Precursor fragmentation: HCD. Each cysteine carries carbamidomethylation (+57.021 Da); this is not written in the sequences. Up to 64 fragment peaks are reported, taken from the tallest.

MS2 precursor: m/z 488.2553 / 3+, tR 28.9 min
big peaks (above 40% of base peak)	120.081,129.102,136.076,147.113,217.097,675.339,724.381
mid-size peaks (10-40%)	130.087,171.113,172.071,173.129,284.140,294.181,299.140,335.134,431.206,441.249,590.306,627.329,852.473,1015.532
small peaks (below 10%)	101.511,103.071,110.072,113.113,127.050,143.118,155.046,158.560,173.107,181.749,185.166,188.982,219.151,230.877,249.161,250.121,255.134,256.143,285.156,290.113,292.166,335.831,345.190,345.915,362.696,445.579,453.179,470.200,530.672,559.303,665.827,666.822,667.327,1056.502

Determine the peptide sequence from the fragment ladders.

With a charge of 3+, the precursor at m/z 488.2553 amounts to 1461.744 Da as a neutral molecule.

With water plus a proton (19.018) as the starting point, the y ladder from the C-terminus reads:
y1 147.113: +128.095 = K
y2 294.181: +147.068 = F
y3 441.249: +147.068 = F
y4 627.329: +186.080 = W
y5 724.381: +97.052 = P
y6 852.473: +128.092 = K
y7 1015.532: +163.059 = Y
Going from the last y ion to the whole peptide (MH+): 447.22 = an open gap

Start at 1.007 (a proton) and follow the b series from the N-terminus:
b2 171.113: +170.106 = tentatively A + V, or G + L/I, order unknown
b3 285.156: +114.043 = N

b 285.156 plus y 1015.532 differs from the neutral mass plus two protons by 163.07 = Y

The steps fix [170.106 Da]NYYKPWFFK, where a mass stands for residues that they leave open.

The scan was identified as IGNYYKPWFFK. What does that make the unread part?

IG weighs 170.106, for the gap of 170.106.
Whole peptide: calculated 1461.745 Da, measured 1461.744.

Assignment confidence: 99%
Ions assigned:
147.113  y1+
294.181  y2+
441.249  y3+
627.329  y4+
724.381  y5+
362.696  y5++
852.473  y6+
1015.532  y7+
675.339  y10++
171.113  b2+
285.156  b3+
129.102  y1-H2O+
130.087  y1-NH3+
666.822  y10-NH3++
143.118  a2+
172.071  GN internal
256.143  PW-CO internal
284.140  PW internal
292.166  YK internal
335.134  GNY internal
431.206  PWF internal
559.303  KPWF internal
120.081  immonium F
136.076  immonium Y
667.327  y10-NH3++ isotope